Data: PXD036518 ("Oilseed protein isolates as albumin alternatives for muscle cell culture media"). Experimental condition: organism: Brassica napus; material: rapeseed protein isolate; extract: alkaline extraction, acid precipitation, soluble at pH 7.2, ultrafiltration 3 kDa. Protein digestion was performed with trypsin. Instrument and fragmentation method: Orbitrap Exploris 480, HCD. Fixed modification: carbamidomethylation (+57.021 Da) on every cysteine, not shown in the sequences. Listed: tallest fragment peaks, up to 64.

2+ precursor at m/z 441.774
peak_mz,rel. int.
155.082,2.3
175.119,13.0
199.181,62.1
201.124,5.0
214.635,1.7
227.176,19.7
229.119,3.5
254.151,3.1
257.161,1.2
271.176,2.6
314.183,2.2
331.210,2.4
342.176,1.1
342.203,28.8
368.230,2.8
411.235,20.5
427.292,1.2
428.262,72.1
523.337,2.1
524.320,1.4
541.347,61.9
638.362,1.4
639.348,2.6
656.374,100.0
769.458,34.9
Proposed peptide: ILDIPGVR
Confidence: secure, 99%
Could also be: -
Molecular formula: C40H71N11O11; Share of listed intensity explained: 98%; Bond coverage: 6 of 7; Order not fixed by the main ion series: G6-V7
Fragment assignments: [(175.119, "y1"), (331.210, "y3"), (428.262, "y4"), (214.635, "y4^2"), (541.347, "y5"), (271.176, "y5^2"), (656.374, "y6"), (769.458, "y7"), (227.176, "b2"), (342.203, "b3"), (257.161, "y2-17"), (314.183, "y3-17"), (411.235, "y4-17"), (524.320, "y5-17"), (638.362, "y6-18"), (639.348, "y6-17"), (199.181, "a2"), (155.082, "int. PG"), (201.124, "int. LD-28"), (229.119, "int. LD"), (254.151, "int. PGV")]